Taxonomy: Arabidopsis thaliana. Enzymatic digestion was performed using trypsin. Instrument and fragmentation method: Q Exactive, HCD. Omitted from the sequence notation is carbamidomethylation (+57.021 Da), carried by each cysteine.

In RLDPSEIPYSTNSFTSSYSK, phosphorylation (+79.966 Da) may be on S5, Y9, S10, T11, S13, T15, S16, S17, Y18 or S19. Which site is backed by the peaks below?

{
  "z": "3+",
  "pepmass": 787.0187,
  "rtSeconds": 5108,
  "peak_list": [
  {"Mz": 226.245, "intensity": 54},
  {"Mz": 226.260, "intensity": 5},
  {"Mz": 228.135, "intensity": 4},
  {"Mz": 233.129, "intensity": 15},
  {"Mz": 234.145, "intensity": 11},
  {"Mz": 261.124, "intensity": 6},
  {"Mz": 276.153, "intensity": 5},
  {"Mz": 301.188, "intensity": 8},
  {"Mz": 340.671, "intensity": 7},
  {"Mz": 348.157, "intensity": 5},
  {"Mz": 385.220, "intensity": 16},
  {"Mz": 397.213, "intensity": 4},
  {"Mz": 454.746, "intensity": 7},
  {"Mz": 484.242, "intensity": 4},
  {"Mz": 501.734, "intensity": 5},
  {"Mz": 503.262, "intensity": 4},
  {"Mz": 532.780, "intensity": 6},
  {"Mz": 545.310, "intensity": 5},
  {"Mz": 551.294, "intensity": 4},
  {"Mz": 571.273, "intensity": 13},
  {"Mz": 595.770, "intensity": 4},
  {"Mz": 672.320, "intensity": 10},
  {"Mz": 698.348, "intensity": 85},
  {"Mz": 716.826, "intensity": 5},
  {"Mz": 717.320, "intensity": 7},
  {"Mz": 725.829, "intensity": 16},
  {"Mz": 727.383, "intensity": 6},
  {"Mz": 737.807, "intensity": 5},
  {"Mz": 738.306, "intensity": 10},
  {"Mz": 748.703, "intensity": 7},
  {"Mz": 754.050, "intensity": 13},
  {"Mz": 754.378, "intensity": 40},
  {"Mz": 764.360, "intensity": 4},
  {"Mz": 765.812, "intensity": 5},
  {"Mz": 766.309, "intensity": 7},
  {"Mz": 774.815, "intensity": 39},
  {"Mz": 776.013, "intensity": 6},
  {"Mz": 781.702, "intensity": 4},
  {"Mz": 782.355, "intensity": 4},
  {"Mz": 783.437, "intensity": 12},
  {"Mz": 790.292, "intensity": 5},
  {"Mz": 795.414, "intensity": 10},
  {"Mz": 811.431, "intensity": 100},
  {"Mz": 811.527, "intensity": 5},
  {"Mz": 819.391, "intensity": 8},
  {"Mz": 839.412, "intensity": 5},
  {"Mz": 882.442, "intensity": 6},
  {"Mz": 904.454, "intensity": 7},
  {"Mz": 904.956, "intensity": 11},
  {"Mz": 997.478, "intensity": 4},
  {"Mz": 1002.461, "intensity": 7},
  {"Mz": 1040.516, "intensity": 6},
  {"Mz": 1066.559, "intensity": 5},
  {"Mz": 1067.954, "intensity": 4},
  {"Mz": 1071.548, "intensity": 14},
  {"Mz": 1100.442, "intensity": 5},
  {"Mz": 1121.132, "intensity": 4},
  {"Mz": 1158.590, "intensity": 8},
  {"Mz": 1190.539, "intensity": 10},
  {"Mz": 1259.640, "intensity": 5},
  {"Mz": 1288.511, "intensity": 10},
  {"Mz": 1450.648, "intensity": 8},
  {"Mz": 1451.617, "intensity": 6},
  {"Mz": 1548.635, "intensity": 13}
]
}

The modification is located at S13, i.e. RLDPSEIPYSTNS(ph)FTSSYSK. A fit to y9 at 1100.442 and b11 at 1259.640 is obtained with S13 and not with T11. Judged by y6 at 672.320 and y7 at 819.391, the fit is to S13 and not to T15. On the basis of y9 at 1100.442, b10 at 1158.590 and b11 at 1259.640, the site that fits is S13, not S10.

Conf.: near certain
Matched peaks:
- 233.129: b4-NH3++
- 234.145: y2
- 261.124: internal-PY
- 276.153: b5-H2O++
- 340.671: b6-H2O++
- 348.157: internal-PYS
- 385.220: b3
- 397.213: y3
- 454.746: b8++
- 484.242: y4
- 501.734: y9-H3PO4++
- 551.294: b5-H2O
- 571.273: y5
- 595.770: y11-H3PO4++
- 672.320: y6
- 698.348: b6
- 725.829: y13-H3PO4++
- 765.812: y13-H2O++
- 766.309: y13-NH3++
- 774.815: y13++
- 783.437: a7
- 811.431: b7
- 819.391: y7
- 1002.461: y9-H3PO4
- 1071.548: b9
- 1100.442: y9
- 1158.590: b10
- 1190.539: y11-H3PO4
- 1259.640: b11
- 1288.511: y11
- 1450.648: y13-H3PO4
- 1548.635: y13